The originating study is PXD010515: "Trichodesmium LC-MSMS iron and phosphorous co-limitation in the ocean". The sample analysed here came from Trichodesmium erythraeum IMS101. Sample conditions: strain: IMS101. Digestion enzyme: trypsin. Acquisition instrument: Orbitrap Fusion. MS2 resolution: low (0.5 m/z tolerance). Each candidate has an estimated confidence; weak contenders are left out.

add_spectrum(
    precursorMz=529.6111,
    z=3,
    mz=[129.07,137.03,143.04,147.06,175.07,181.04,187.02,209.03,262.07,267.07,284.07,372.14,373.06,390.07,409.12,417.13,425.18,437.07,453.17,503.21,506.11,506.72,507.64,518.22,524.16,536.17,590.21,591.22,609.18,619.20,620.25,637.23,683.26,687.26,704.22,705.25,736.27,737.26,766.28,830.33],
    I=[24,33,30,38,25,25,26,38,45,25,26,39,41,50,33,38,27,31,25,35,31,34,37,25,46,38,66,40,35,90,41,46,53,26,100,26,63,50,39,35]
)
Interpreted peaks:
147.06	y1
262.07	y2
390.07	y3
503.21	y4
590.21	y5
704.22	y6
187.02	b2
437.07	b4
524.16	b5
637.23	b6
736.27	b7
129.07	y1-H2O
687.26	y6-NH3
619.20	b6-H2O
506.11	y13^3+ or b5-H2O
620.25	b6-H2O M+1
705.25	y6 M+1
Call: ADLHSLVFNSIQDK
Estimated confidence: almost certain, 99%
Alternatives: none
Modifications: none | Chemical formula: C70H111N19O23 | Mass error: +0.9 ppm | Share of listed intensity explained: 50% | Cleavages seen: 11 of 13 | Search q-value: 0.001 | From protein: Monooxygenase, FAD-binding (Tery_2172, Q113C0) | Taxon: Trichodesmium erythraeum | Residues whose order the peaks leave open: A1-D2, L3-H4